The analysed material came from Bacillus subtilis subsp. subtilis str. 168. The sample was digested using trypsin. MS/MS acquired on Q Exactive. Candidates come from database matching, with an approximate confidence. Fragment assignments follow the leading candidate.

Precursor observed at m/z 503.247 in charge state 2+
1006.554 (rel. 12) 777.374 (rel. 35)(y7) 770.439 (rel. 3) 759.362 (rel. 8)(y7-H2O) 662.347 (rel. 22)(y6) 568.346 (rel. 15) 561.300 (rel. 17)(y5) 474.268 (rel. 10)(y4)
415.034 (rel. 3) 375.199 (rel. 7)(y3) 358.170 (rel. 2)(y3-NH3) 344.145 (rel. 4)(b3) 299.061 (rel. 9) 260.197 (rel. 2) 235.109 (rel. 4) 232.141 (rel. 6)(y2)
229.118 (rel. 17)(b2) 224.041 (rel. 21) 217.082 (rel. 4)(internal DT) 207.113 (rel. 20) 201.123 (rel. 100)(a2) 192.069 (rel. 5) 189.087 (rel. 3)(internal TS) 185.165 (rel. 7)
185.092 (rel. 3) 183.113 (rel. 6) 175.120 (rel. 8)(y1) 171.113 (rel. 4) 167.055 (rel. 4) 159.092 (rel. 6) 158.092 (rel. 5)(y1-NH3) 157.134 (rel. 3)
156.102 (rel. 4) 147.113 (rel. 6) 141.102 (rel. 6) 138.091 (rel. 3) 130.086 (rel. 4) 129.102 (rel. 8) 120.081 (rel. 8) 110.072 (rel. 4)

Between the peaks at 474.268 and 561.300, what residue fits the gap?
It works out to 87.032, which fits serine (S) (residue mass 87.032).

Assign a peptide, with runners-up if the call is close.
DLDTSVE[Methyl]GR (90%)